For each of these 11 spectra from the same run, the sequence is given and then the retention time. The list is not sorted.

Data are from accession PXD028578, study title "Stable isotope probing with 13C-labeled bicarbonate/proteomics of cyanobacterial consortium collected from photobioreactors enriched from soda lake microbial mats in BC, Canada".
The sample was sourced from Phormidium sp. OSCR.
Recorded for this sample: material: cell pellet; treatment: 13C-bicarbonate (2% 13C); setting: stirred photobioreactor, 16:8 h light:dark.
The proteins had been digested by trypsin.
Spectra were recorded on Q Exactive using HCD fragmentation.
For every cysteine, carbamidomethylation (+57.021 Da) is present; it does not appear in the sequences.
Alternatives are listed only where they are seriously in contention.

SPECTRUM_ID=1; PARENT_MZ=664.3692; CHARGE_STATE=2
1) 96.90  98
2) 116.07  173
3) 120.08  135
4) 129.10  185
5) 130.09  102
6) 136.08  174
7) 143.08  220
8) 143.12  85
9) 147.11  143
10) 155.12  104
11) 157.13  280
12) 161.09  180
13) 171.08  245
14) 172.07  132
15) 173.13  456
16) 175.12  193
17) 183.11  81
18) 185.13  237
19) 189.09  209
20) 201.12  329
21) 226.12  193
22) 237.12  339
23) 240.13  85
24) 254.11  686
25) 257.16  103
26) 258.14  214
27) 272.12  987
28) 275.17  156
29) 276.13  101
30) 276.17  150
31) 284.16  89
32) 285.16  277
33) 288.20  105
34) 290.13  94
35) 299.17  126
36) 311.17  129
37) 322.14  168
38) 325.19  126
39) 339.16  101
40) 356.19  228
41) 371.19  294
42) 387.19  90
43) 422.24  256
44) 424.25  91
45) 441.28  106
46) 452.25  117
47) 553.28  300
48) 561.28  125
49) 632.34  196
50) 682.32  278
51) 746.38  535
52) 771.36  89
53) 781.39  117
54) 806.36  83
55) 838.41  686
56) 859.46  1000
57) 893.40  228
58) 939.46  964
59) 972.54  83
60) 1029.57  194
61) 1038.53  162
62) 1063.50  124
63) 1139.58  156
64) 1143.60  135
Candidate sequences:
1. IANGILNSEQLR (0.99)
Ions assigned: 157.13 -> a2+ | 175.12 -> y1+ | 185.13 -> b2+ | 285.16 -> int. NGI | 288.20 -> y2+ | 299.17 -> b3+ | 339.16 -> b4-NH3+ | 356.19 -> b4+ | 371.19 -> int. EQL | 452.25 -> b5-NH3+ | 632.34 -> y5+ | 746.38 -> y6+ | 859.46 -> y7+ | 972.54 -> y8+ | 1029.57 -> y9+ | 1143.60 -> y10+
Likely interfering peptide: STTVTGVEMFQK (2+, m/z 664.33): 147.11 -> y1+ | 189.09 -> b2+ | 275.17 -> y2+ | 290.13 -> b3+ | 422.24 -> y3+ | 553.28 -> y4+ | 682.32 -> y5+ | 781.39 -> y6+ | 838.41 -> y7+ | 939.46 -> y8+ | 1038.53 -> y9+ | 1139.58 -> y10+
RT (min): 109.2

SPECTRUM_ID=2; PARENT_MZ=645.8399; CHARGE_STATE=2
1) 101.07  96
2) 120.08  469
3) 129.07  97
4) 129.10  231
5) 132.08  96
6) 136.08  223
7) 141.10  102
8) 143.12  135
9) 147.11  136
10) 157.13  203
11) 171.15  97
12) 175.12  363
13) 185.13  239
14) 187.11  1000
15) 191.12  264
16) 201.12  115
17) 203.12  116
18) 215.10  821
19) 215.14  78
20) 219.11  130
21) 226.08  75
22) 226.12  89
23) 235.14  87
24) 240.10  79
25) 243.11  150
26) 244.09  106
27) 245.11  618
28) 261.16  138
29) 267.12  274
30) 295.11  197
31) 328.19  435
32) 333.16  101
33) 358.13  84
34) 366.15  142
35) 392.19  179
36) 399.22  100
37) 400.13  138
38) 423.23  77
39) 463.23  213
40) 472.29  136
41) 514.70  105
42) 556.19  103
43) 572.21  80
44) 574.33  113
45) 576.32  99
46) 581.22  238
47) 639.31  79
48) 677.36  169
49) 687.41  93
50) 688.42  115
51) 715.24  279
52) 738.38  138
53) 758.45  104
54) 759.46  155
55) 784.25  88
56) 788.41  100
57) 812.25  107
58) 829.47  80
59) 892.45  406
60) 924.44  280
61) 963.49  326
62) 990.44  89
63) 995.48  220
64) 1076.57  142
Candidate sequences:
1. DVLASQTLAMNK (0.99)
Ions assigned: 101.07 -> imm(Q) | 129.10 -> y1-H2O+ | 147.11 -> y1+ | 187.11 -> a2+ | 215.10 -> b2+ | 261.16 -> y2+ | 328.19 -> b3+ | 392.19 -> y3+ | 399.22 -> b4+ | 463.23 -> y4+ | 576.32 -> y5+ | 677.36 -> y6+ | 892.45 -> y8+ | 963.49 -> y9+ | 1076.57 -> y10+
RT (min): 113.8

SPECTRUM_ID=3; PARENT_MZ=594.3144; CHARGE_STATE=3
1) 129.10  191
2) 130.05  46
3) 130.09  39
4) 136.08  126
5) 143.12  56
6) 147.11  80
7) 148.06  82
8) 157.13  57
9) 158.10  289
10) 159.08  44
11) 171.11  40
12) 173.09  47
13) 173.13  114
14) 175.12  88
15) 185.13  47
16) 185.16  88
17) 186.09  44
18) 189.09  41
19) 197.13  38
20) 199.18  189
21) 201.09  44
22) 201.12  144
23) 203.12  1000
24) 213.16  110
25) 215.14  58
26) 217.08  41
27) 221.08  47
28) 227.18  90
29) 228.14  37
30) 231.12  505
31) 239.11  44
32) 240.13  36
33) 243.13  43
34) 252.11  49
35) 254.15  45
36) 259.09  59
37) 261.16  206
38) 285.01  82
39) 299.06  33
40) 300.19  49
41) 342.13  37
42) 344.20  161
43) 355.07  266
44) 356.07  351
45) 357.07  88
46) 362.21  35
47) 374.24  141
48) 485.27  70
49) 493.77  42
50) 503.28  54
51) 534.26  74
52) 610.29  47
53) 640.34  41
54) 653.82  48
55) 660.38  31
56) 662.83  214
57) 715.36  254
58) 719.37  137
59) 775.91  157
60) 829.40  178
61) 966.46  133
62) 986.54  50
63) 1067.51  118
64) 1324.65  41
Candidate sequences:
1. MVILGTVTHNPDELGGK (0.99)
Ions assigned: 129.10 -> y1-H2O+ | 130.09 -> y1-NH3+ | 143.12 -> int. LG-CO | 147.11 -> y1+ | 159.08 -> int. GT | 171.11 -> int. LG | 173.13 -> int. TV-CO | 185.16 -> int. VI-CO | 199.18 -> int. IL-CO | 201.12 -> int. TV | 203.12 -> a2+ | 213.16 -> int. VI | 215.14 -> int. EL-CO | 227.18 -> int. IL | 228.14 -> int. LGG | 231.12 -> b2+ | 239.11 -> int. TH | 243.13 -> int. EL | 252.11 -> int. HN | 261.16 -> y3+ | 342.13 -> int. PDE | 344.20 -> b3+ | 374.24 -> y4+ | 503.28 -> y5+ | 534.26 -> y10++ | 653.82 -> y13-H2O++ | 662.83 -> y13++ | 715.36 -> y7+ | 719.37 -> y14++ | 775.91 -> y15++ | 829.40 -> y8+ | 966.46 -> y9+ | 1067.51 -> y10+ | 1324.65 -> y13+
RT (min): 118.6

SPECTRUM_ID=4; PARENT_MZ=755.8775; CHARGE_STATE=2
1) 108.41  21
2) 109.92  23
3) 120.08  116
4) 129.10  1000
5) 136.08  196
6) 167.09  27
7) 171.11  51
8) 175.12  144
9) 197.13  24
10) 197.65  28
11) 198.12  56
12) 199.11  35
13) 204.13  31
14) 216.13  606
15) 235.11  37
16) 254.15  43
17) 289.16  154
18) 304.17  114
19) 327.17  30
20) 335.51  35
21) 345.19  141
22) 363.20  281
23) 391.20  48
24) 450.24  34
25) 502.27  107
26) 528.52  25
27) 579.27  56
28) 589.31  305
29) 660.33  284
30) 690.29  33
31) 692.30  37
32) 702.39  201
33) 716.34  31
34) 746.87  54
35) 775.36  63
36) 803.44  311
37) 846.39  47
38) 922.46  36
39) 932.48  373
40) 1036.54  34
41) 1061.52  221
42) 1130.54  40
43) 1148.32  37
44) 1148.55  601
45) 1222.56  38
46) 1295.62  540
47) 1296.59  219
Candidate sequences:
1. SKFSEETLSNVGGR (0.99)
Ions assigned: 120.08 -> imm(F) | 175.12 -> y1+ | 198.12 -> b2-H2O+ | 199.11 -> b2-NH3+ | 216.13 -> b2+ | 235.11 -> int. FS | 289.16 -> y3+ | 345.19 -> b3-H2O+ | 363.20 -> b3+ | 450.24 -> b4+ | 502.27 -> y5+ | 579.27 -> b5+ | 589.31 -> y6+ | 702.39 -> y7+ | 746.87 -> p-H2O++ | 803.44 -> y8+ | 922.46 -> b8+ | 932.48 -> y9+ | 1061.52 -> y10+ | 1130.54 -> y11-H2O+ | 1148.55 -> y11+ | 1295.62 -> y12+
RT (min): 74.5

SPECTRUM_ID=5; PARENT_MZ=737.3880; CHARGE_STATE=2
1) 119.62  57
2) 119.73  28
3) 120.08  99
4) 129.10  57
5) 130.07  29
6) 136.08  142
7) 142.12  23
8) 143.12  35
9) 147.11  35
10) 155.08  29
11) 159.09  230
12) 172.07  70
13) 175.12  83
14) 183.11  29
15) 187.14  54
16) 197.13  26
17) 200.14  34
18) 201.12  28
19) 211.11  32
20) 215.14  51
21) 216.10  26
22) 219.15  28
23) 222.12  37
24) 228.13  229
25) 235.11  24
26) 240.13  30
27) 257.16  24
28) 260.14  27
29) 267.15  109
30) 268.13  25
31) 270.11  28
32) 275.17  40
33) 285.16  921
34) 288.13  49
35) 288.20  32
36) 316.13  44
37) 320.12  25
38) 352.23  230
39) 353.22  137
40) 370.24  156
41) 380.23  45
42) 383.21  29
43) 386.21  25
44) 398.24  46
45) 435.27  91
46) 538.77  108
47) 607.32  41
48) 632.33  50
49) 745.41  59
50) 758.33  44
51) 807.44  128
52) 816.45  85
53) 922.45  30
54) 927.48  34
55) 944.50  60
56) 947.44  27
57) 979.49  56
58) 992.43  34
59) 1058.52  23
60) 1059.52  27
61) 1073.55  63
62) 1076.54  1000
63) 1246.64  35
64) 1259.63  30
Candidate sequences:
1. INGIPGDSLGDFLR (0.99)
Ions assigned: 120.08 -> imm(F) | 155.08 -> int. PG | 172.07 -> int. NG | 175.12 -> y1+ | 183.11 -> int. SL-H2O | 200.14 -> a2+ | 201.12 -> int. SL | 211.11 -> b2-NH3+ | 228.13 -> b2+ | 257.16 -> a3+ | 267.15 -> b3-H2O+ | 268.13 -> b3-NH3+ | 270.11 -> int. PGD | 285.16 -> b3+ | 288.20 -> y2+ | 320.12 -> int. GDF | 370.24 -> a4+ | 380.23 -> b4-H2O+ | 398.24 -> b4+ | 435.27 -> y3+ | 538.77 -> y10++ | 607.32 -> y5+ | 807.44 -> y7+ | 979.49 -> y9+ | 1076.54 -> y10+ | 1246.64 -> y12+
RT (min): 174.6

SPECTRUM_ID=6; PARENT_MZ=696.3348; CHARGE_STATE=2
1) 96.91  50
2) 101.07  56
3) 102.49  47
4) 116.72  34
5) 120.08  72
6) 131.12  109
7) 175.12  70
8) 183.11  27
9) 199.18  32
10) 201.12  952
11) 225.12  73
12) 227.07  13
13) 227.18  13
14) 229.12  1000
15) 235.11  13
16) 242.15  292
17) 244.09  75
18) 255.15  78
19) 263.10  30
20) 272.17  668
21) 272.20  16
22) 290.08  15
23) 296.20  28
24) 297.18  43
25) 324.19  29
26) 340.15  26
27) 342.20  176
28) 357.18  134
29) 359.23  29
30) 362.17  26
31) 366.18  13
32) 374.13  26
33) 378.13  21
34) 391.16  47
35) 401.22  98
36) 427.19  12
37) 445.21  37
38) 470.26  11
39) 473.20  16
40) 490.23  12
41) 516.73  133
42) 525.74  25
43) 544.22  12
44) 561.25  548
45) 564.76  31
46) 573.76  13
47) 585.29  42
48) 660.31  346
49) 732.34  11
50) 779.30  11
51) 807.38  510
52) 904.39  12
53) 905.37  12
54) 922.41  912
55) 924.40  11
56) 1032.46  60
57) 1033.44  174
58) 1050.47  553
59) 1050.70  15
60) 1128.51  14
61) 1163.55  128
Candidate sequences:
1. DLLQDFVCEPR (0.99)
Ions assigned: 101.07 -> imm(Q) | 120.08 -> imm(F) | 175.12 -> y1+ | 199.18 -> int. LL-CO | 201.12 -> a2+ | 227.18 -> int. LL | 229.12 -> b2+ | 235.11 -> int. DF-CO | 242.15 -> int. LQ | 244.09 -> int. QD | 255.15 -> y2-NH3+ | 263.10 -> int. DF | 272.17 -> y2+ | 290.08 -> int. CE | 324.19 -> b3-H2O+ | 342.20 -> b3+ | 357.18 -> int. LQD | 362.17 -> int. DFV | 391.16 -> int. QDF | 401.22 -> y3+ | 470.26 -> b4+ | 490.23 -> int. QDFV | 516.73 -> y8-H2O++ | 525.74 -> y8++ | 544.22 -> y4-NH3+ | 561.25 -> y4+ | 573.76 -> y9-NH3++ | 585.29 -> b5+ | 660.31 -> y5+ | 807.38 -> y6+ | 922.41 -> y7+ | 1032.46 -> y8-H2O+ | 1033.44 -> y8-NH3+ | 1050.47 -> y8+ | 1163.55 -> y9+
RT (min): 177.5

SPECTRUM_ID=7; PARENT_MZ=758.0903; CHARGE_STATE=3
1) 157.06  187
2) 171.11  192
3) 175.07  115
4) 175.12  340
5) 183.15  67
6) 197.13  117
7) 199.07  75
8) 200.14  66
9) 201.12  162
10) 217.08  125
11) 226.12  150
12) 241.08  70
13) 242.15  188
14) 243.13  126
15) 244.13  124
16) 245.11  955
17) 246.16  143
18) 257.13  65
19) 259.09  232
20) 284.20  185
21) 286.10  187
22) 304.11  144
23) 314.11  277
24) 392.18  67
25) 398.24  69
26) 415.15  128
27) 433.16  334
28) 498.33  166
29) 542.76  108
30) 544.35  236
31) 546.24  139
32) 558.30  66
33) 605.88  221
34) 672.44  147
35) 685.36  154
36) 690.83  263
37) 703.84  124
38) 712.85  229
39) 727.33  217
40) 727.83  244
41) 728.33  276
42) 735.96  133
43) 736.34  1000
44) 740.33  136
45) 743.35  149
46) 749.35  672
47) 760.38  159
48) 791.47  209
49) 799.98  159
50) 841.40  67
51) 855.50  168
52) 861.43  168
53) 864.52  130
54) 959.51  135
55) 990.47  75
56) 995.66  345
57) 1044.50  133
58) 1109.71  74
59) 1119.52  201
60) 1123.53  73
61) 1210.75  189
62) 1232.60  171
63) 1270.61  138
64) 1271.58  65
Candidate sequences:
1. SSEELQQFITNPIIKPATKK (0.99)
Ions assigned: 157.06 -> b2-H2O+ | 175.07 -> b2+ | 286.10 -> b3-H2O+ | 304.11 -> b3+ | 398.24 -> int. KPAT | 415.15 -> b4-H2O+ | 433.16 -> b4+ | 498.33 -> y9++ | 544.35 -> y5+ | 546.24 -> b5+ | 605.88 -> y11++ | 672.44 -> y6+ | 735.96 -> y13++ | 791.47 -> y14-NH3++ | 799.98 -> y14++ | 855.50 -> y15-NH3++ | 995.66 -> y9+ | 1044.50 -> b9-H2O+ | 1109.71 -> y10+ | 1210.75 -> y11+
RT (min): 130.6

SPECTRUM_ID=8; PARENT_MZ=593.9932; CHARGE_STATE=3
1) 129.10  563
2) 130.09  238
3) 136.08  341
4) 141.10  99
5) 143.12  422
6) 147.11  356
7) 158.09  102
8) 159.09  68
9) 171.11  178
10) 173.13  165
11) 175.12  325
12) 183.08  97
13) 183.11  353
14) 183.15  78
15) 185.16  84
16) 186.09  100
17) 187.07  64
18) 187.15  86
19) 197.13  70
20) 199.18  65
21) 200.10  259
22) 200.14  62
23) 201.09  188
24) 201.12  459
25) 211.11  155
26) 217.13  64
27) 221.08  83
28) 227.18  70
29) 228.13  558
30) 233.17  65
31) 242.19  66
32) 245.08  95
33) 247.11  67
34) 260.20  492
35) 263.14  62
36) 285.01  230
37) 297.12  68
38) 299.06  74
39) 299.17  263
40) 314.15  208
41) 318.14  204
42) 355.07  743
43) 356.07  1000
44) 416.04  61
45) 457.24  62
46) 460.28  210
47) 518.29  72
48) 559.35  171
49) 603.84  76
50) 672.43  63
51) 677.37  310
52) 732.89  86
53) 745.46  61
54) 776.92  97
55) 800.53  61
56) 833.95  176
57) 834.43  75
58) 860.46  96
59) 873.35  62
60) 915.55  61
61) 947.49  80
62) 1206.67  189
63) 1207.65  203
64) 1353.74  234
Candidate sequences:
1. INAQFGSFDKLVAELK (0.99)
Ions assigned: 129.10 -> y1-H2O+ | 130.09 -> y1-NH3+ | 147.11 -> y1+ | 200.14 -> a2+ | 211.11 -> b2-NH3+ | 228.13 -> b2+ | 242.19 -> y2-H2O+ | 260.20 -> y2+ | 299.17 -> b3+ | 314.15 -> int. NAQ | 460.28 -> y4+ | 559.35 -> y5+ | 603.84 -> y11++ | 672.43 -> y6+ | 677.37 -> y12++ | 732.89 -> y13-NH3++ | 776.92 -> y14++ | 800.53 -> y7+ | 833.95 -> y15++ | 915.55 -> y8+ | 1206.67 -> y11+ | 1353.74 -> y12+
RT (min): 181.3

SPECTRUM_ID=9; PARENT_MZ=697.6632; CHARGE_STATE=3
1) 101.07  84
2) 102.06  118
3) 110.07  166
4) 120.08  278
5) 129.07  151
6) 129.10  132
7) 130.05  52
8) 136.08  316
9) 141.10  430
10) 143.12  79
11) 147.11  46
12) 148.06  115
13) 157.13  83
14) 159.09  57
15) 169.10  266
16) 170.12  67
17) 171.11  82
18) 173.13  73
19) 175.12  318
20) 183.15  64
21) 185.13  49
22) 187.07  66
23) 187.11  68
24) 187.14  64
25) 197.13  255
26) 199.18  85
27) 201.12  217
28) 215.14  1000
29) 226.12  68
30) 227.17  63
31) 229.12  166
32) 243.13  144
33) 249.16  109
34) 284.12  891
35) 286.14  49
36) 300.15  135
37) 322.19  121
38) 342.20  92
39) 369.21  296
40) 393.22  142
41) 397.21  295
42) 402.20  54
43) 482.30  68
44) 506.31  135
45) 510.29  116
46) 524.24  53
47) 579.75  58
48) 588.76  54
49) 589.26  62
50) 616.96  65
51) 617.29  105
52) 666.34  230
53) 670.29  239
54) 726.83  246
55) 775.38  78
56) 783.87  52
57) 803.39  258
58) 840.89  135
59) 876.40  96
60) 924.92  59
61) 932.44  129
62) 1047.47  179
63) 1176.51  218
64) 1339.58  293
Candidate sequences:
1. EIPADILYEDEHCLAFR (0.90)
Ions assigned: 102.06 -> a1+ | 110.07 -> imm(H) | 120.08 -> imm(F) | 136.08 -> imm(Y) | 141.10 -> int. PA-CO | 157.13 -> int. LA-CO | 169.10 -> int. PA | 175.12 -> y1+ | 185.13 -> int. LA | 187.07 -> int. AD | 199.18 -> int. IL-CO | 201.12 -> int. DI-CO | 215.14 -> a2+ | 227.17 -> int. IL | 229.12 -> int. DI | 243.13 -> b2+ | 284.12 -> int. PAD | 300.15 -> int. ADI | 322.19 -> y2+ | 342.20 -> int. DIL | 393.22 -> y3+ | 397.21 -> int. IPAD | 402.20 -> y6++ | 506.31 -> y4+ | 510.29 -> int. PADIL | 524.24 -> y8++ | 579.75 -> y9-H2O++ | 588.76 -> y9++ | 589.26 -> y9++ iso1 | 616.96 -> y15+++ | 617.29 -> y15+++ iso1 | 666.34 -> y5+ | 670.29 -> y10++ | 726.83 -> y11++ | 803.39 -> y6+ | 840.89 -> y13++ | 876.40 -> y14++ | 924.92 -> y15++ | 932.44 -> y7+ | 1047.47 -> y8+ | 1176.51 -> y9+ | 1339.58 -> y10+
RT (min): 166.4

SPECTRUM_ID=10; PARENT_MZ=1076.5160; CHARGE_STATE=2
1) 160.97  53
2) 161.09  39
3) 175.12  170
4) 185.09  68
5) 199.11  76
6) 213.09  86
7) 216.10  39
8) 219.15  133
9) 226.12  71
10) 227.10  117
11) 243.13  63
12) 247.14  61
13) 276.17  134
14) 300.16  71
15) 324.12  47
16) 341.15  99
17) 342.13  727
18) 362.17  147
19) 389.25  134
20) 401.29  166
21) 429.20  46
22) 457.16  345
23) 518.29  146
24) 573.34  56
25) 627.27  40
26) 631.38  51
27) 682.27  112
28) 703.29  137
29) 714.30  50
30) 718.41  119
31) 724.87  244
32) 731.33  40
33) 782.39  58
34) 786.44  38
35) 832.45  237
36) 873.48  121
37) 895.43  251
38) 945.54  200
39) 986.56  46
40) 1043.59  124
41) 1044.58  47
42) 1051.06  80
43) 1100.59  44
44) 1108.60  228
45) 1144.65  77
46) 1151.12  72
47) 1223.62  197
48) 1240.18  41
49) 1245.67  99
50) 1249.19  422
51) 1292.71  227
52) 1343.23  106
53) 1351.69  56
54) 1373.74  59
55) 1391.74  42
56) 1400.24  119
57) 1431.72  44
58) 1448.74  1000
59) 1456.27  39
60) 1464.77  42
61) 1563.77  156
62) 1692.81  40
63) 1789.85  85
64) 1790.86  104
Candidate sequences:
1. VFDPEDPEDYLNSLEITR (0.90)
Ions assigned: 175.12 -> y1+ | 219.15 -> a2+ | 247.14 -> b2+ | 276.17 -> y2+ | 324.12 -> int. DPE-H2O | 342.13 -> int. DPE | 362.17 -> b3+ | 389.25 -> y3+ | 457.16 -> int. DPED | 518.29 -> y4+ | 631.38 -> y5+ | 703.29 -> b6+ | 718.41 -> y6+ | 832.45 -> y7+ | 945.54 -> y8+ | 1108.60 -> y9+ | 1223.62 -> y10+ | 1431.72 -> y12-H2O+
RT (min): 199.5

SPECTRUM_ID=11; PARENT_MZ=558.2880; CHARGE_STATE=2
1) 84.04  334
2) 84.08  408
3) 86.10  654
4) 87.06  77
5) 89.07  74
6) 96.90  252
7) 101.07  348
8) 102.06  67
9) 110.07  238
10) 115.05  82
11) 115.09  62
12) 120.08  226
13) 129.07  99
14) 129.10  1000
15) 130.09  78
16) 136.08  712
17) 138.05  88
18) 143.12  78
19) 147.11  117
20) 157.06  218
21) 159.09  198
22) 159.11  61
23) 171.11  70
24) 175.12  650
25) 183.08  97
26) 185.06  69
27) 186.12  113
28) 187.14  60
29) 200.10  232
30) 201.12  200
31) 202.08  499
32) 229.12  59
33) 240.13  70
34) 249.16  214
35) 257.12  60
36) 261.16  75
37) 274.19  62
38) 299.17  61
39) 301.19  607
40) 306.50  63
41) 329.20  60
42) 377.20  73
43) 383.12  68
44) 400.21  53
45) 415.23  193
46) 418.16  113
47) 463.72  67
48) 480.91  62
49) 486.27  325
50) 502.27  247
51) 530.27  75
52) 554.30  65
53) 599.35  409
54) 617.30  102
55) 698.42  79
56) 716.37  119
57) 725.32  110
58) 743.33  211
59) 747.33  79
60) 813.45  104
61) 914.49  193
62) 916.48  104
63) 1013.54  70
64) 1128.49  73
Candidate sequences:
1. SNTDVIANPGK (0.99)
Ions assigned: 84.08 -> imm(K-NH3) | 86.10 -> imm(L/I) | 87.06 -> imm(N) | 129.10 -> y1-H2O+ | 130.09 -> y1-NH3+ | 147.11 -> y1+ | 185.06 -> b2-NH3+ | 186.12 -> y2-H2O+ | 202.08 -> b2+ | 299.17 -> int. IAN | 301.19 -> y3+ | 415.23 -> y4+ | 418.16 -> b4+ | 486.27 -> y5+ | 599.35 -> y6+ | 698.42 -> y7+ | 813.45 -> y8+ | 914.49 -> y9+
RT (min): 58.7